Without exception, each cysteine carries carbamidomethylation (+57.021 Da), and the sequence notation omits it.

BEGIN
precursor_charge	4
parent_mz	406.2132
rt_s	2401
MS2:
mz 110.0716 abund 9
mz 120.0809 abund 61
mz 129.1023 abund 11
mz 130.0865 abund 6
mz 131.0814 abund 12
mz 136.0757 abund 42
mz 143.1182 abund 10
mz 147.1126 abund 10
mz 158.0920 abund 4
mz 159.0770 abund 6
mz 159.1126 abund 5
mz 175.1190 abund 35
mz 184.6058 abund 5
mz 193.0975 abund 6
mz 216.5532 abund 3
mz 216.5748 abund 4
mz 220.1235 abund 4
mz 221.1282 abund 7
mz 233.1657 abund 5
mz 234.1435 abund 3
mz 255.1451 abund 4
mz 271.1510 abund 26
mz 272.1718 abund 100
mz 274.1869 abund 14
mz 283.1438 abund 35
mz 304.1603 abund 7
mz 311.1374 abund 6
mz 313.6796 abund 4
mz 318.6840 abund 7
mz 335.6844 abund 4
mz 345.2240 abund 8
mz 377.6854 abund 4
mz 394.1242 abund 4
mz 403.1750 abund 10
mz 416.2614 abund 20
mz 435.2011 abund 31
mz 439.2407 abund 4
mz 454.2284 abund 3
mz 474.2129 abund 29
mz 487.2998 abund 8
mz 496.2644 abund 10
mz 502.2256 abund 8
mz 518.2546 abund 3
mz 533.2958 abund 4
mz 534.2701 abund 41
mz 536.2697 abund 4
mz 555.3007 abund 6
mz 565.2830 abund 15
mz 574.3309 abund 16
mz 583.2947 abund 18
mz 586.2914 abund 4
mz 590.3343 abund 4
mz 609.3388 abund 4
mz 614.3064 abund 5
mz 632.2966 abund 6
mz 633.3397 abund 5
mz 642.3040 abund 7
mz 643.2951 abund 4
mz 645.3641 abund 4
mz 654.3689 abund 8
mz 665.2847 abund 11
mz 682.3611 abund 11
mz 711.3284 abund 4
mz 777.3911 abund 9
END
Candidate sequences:
  SAGLPSHSSVISQHSK, probable
Modifications: none
Elemental formula: C68H112N22O24
Bond coverage: 4 of 15
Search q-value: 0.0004
Measured neutral mass: 1620.824 Da
Peak identities: {"110.0716": "Imm-H", "129.1023": "y1-H2O", "130.0865": "y1-NH3", "131.0814": "a2", "147.1126": "y1", "159.0770": "b2", "234.1435": "y2", "586.2914": "y5", "682.3611": "y6-NH3"}

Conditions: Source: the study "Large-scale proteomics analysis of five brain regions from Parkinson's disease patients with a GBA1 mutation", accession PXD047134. Species: Homo sapiens. Sample details: material: brain tissue; clinical group: idiopathic Parkinson's disease. Digest: trypsin. Acquisition details: instrument Q Exactive HF, fragmentation HCD.